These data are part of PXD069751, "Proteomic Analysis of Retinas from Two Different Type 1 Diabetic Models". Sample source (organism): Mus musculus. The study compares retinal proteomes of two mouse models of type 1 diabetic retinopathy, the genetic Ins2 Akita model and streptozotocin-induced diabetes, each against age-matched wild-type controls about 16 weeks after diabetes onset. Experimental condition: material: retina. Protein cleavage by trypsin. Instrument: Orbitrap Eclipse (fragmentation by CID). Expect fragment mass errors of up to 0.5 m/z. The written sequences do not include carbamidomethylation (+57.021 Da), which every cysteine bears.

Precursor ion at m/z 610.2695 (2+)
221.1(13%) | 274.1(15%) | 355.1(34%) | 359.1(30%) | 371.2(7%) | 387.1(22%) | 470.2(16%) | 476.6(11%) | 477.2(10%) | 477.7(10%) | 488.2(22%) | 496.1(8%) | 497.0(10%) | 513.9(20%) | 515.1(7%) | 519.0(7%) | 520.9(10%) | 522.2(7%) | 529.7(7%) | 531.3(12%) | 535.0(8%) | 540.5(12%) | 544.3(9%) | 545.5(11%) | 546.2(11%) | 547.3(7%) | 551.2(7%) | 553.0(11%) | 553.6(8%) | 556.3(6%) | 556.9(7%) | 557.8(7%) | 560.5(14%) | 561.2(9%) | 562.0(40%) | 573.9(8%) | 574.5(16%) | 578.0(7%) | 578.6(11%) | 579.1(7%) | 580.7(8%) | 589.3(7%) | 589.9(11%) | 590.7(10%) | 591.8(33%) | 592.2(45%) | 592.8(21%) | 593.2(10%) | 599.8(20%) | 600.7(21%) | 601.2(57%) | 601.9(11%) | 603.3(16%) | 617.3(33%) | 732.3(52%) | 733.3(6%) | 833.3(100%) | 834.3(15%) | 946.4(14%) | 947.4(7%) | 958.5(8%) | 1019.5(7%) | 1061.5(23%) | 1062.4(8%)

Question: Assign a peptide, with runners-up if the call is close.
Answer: ASDITDPEEDK
ID confidence: almost certain, 99%
Other possibilities: none close

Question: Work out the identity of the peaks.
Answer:
617.3 y5
732.3 y6
833.3 y7
946.4 y8
1061.5 y9
531.3 y9++
274.1 b3
387.1 b4
488.2 b5
603.3 b6
958.5 b9
470.2 b5-H2O
359.1 a4
601.2 prec-H2O++
733.3 y6 M+1
834.3 y7 M+1
947.4 y8 M+1
1062.4 y9 M+1

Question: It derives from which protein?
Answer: S-arrestin (Sag, P20443), residues 154 to 164.

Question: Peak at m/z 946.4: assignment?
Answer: Peak m/z 946.4 -> y8: the last 8 residues (ITDPEEDK), charge 1+.

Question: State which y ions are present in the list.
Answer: y5, y6, y7, y8 and y9.

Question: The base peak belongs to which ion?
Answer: The peak at m/z 833.3 is y7: the last 7 residues (TDPEEDK), charge 1+.